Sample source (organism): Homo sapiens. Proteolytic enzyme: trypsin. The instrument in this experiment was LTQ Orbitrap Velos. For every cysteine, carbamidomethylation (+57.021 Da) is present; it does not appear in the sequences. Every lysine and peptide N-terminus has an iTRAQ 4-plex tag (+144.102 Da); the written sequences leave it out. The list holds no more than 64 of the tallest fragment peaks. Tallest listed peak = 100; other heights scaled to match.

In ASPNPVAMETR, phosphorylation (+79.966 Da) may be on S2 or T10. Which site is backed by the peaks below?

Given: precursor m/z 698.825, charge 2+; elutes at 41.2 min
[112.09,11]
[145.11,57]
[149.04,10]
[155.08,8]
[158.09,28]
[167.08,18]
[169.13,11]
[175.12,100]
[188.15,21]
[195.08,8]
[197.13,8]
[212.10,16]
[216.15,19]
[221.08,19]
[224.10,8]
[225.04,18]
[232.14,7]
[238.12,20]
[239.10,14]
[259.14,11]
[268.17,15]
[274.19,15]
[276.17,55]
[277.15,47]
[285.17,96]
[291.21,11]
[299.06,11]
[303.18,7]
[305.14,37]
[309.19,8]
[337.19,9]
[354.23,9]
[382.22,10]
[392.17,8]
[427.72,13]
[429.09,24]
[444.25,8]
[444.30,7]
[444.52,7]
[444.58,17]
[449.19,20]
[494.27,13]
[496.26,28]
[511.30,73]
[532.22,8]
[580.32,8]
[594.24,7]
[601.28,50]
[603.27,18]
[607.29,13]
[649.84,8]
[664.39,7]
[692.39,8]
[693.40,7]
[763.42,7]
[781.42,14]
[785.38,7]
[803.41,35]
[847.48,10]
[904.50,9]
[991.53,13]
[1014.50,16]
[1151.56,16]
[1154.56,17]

Site: S2. Peptide: AS[Phospho]PNPVAMETR. The ion evidence from y2 at 276.17, y7 at 803.41 and y9 at 1014.50 matches a modified S2 and not a modification on T10.

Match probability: 99%
Ions assigned:
  112.09 R-NH3 immonium
  145.11 intact tag
  158.09 y1-NH3
  175.12 y1
  188.15 a1
  216.15 b1
  259.14 y2-NH3
  268.17 internal PVA
  276.17 y2
  285.17 b2-H3PO4
  382.22 b3-H3PO4
  496.26 b4-H3PO4
  594.24 b4
  607.29 y5
  649.84 prec-H3PO4^2
  692.39 b6-H3PO4
  693.40 b6-H3PO4 M+1
  763.42 b7-H3PO4
  803.41 y7
  1014.50 y9